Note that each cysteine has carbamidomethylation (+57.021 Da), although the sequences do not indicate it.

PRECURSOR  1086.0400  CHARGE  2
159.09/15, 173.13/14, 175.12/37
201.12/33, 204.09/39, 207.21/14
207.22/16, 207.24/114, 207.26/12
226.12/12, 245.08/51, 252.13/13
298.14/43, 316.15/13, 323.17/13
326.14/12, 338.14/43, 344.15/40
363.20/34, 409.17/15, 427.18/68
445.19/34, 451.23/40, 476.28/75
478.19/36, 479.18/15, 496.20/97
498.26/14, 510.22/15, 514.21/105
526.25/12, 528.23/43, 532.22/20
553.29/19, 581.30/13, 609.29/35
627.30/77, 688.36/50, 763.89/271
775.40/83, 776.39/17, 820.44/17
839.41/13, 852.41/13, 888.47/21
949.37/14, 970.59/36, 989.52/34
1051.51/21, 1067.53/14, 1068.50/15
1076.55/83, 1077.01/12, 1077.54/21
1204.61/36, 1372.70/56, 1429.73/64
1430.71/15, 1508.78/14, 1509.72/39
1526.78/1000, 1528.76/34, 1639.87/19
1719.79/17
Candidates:
* EDVTSIPGPAQSTISPDISTR, probability 0.99
Modified residues: none; Chemical formula: C91H151N25O36; Theoretical neutral mass: 2170.0754 Da; Precursor mass error: -4.6 ppm; Matched intensity: 74%; Bonds covered: 16 of 20; Protein: Mucin-16 (MUC16, Q8WXI7); Location: 7866-7886; Organism: Homo sapiens; Order taken from the database: E1-D2, P9-A10, P16-D17, S19-T20
Annotated peaks:
  175.12 y1
  363.20 y3
  476.28 y4
  688.36 y6
  775.40 y7
  888.47 y8
  989.52 y9
  1076.55 y10
  1204.61 y11
  1372.70 y13
  1429.73 y14
  1526.78 y15
  763.89 y15++
  1639.87 y16
  820.44 y16++
  245.08 b2
  344.15 b3
  445.19 b4
  532.22 b5
  1508.78 y15-H2O
  326.14 b3-H2O
  427.18 b4-H2O
  514.21 b5-H2O
  627.30 b6-H2O
  316.15 a3
  1077.54 p-NH3++
  173.13 internal-VT-CO
  201.12 internal-VT
  226.12 internal-GPA
  252.13 internal-PGP
  323.17 internal-PGPA
  451.23 internal-PGPAQ

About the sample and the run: Organism: Homo sapiens. Sample conditions: strain: OVISE; material: cultured cells; genotype: ARID1A mutant with tet-inducible wild-type ARID1A; treatment: doxycycline (ARID1A induction); dose: 1 µg/ml; time: 96 h; medium: RPMI 1640 with 10% fetal calf serum. Cleavage enzyme: trypsin. The peptide ions were fragmented by HCD.